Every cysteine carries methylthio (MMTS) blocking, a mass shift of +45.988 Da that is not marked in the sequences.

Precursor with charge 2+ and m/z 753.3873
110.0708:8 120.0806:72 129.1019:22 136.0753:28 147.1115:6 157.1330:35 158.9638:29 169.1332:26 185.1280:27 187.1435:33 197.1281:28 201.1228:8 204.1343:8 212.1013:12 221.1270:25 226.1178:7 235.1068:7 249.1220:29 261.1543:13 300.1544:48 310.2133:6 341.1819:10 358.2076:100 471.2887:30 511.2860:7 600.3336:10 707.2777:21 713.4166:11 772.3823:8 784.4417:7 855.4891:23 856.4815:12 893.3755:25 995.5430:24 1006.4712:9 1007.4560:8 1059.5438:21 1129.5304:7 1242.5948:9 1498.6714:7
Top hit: IADFGM[Oxidation]AALELPNK
Est. probability: 0.99
Monoisotopic mass: 1504.7596 Da
Explained intensity: 57%
Bond coverage: 11 of 13
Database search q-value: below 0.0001
Source protein: Probable serine/threonine-protein kinase HSL1 (HSL1, P34244)
Protein's organism: Saccharomyces cerevisiae
Residues the ladder does not order: I1-A2, G5-M6
Peak labels:
110.0708 8 ?
120.0806 72 imm F
129.1019 22 y1-H2O
136.0753 28 ?
147.1115 6 y1
157.1330 35 a2
158.9638 29 ?
169.1332 26 ?
185.1280 27 b2
187.1435 33 ?
197.1281 28 ?
201.1228 8 ?
204.1343 8 ?
212.1013 12 int PN
221.1270 25 ?
226.1178 7 ?
235.1068 7 ?
249.1220 29 ?
261.1543 13 y2
300.1544 48 b3
310.2133 6 ?
341.1819 10 y3-NH3
358.2076 100 y3
471.2887 30 y4
511.2860 7 ?
600.3336 10 y5
707.2777 21 ?
713.4166 11 y6
772.3823 8 ?
784.4417 7 y7
855.4891 23 y8
856.4815 12 ?
893.3755 25 ?
995.5430 24 y10-CH4SO
1006.4712 9 ?
1007.4560 8 ?
1059.5438 21 y10
1129.5304 7 ?
1242.5948 9 ?
1498.6714 7 ?

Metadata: Sampled organism(s): Saccharomyces cerevisiae. Conditions of this sample: material: whole cell lysate, affinity pulldown eluate; medium: YPD; time: mid-exponential phase. The protease here was trypsin. Source instrument: Q Exactive.